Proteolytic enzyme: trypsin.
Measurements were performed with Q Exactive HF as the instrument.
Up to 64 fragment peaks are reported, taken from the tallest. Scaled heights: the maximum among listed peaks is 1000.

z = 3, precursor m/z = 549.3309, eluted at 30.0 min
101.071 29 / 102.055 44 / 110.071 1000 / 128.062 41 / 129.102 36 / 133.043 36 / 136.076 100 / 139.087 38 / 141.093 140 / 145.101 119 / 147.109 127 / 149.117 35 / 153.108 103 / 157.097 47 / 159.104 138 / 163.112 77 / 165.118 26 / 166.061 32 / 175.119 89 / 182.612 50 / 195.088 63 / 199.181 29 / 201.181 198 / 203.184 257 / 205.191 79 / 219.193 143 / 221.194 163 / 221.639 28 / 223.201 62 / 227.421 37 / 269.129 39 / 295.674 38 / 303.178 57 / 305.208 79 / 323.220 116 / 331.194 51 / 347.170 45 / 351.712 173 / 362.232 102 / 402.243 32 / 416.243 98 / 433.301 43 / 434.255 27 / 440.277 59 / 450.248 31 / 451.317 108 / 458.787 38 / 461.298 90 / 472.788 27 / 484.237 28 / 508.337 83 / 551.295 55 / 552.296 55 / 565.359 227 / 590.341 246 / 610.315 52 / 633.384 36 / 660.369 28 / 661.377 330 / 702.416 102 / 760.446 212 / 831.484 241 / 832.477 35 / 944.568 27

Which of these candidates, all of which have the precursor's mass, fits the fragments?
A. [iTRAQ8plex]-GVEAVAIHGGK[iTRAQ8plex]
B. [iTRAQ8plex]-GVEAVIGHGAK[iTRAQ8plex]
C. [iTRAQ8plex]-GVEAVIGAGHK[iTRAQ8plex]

A, that is, [iTRAQ8plex]-GVEAVAIHGGK[iTRAQ8plex]. A count of matched b and y ions gives 12 for A, 6 for B and 6 for C.

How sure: 99%
Marked peaks: immonium H (110.071), b4 (661.377), b3 (590.341), b6 (831.484), y3 (565.359), b5 (760.446), y4++ (351.712), y1 (451.317), b1 (362.232), y4 (702.416), b2 (461.298), y2 (508.337), intact tag (305.208), internal HG (195.088), immonium E (102.055), a2 (433.301), a4 (633.384), b7 (944.568)